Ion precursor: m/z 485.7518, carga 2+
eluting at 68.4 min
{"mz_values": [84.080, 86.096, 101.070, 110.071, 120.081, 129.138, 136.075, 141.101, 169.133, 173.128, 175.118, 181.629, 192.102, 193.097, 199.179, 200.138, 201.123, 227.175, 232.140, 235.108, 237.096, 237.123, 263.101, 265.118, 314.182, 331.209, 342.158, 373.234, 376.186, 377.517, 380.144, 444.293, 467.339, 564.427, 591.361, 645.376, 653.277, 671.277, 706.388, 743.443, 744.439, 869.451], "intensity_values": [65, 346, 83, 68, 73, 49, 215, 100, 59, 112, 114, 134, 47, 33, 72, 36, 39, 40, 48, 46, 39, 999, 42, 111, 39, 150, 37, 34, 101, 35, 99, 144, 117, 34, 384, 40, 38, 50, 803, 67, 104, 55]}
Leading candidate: TYDFLVGR (99%)
PTMs: none; Formula: C45H67N11O13; Precursor mass error: -3.0 ppm; Matched intensity: 71%; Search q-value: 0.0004
Marked peaks: 86.096 -> imm L/I, 120.081 -> imm F, 136.075 -> imm Y, 175.118 -> y1, 232.140 -> y2, 235.108 -> internal-DF-CO, 237.123 -> a2, 263.101 -> internal-DF, 265.118 -> b2, 314.182 -> y3-NH3, 331.209 -> y3, 376.186 -> internal-DFL, 380.144 -> b3, 444.293 -> y4, 591.361 -> y5, 706.388 -> y6, 869.451 -> y7

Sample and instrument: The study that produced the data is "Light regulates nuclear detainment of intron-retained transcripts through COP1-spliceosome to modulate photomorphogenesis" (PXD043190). Source organism: Arabidopsis thaliana. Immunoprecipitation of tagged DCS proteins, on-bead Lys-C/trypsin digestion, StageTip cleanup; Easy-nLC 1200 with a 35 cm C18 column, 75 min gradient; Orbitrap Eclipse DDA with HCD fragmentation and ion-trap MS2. Experimental condition: genotype: DCS2 overexpression (YFP tag); treatment: immunoprecipitation bait DCS2 (YFP tag). The proteins had been digested by trypsin. These are HCD spectra.